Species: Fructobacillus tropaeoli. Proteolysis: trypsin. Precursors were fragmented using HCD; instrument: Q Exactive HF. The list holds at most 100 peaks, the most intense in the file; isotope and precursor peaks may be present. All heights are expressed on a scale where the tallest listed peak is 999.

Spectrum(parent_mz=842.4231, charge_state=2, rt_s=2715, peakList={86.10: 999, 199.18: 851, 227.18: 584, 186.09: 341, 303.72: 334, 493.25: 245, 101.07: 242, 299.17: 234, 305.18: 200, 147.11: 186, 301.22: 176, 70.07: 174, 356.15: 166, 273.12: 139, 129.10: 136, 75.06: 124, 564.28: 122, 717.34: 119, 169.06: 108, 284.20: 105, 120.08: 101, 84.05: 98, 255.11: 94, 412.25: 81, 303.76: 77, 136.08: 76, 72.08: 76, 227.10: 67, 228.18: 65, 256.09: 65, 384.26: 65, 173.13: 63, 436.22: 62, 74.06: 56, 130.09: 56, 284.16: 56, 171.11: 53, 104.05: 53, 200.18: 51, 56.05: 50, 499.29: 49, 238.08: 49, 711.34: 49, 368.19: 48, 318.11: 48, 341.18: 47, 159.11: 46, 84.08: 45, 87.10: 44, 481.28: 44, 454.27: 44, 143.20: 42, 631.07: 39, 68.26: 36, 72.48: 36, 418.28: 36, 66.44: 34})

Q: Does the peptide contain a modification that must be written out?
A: No, none to report.

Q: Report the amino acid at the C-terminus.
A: Lysine, K.

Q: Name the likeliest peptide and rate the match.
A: LLGQSTGTGGTFAGMGTK
Reliability: confident
Alternative assignments: none in contention

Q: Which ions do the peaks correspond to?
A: 86.10 immonium L/I, 199.18 a2+, 227.18 b2+, 186.09 int GQ, 493.25 y5+, 101.07 immonium Q, 299.17 int LGQ, 305.18 y3+, 147.11 y1+, 273.12 int GQS, 129.10 y1-H2O+, 564.28 y6+, 284.20 b3+, 120.08 immonium F, 84.05 immonium Q-NH3, 255.11 int GQS-H2O, 412.25 b4+, 228.18 b2+ isotope, 384.26 a4+, 436.22 y4+, 74.06 immonium T, 130.09 y1-NH3+, 171.11 int LG, 104.05 immonium M, 200.18 a2+ isotope, 499.29 b5+, 84.08 immonium K-NH3, 87.10 immonium L/I isotope, 481.28 b5-H2O+

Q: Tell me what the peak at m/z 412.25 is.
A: What appears at m/z 412.25 is b4+, namely the first 4 residues (LLGQ), charge 1+.

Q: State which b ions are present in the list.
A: b2, b3, b4 and b5.

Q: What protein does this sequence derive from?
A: Involved in glycosylation of proteins and lipid IVA (ArnT) (R53137_KAKDMLNK_00794, A0ABN9YUR8), residues 260 to 277; the same sequence is also encoded elsewhere (other genes: 1).

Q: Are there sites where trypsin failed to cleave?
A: None.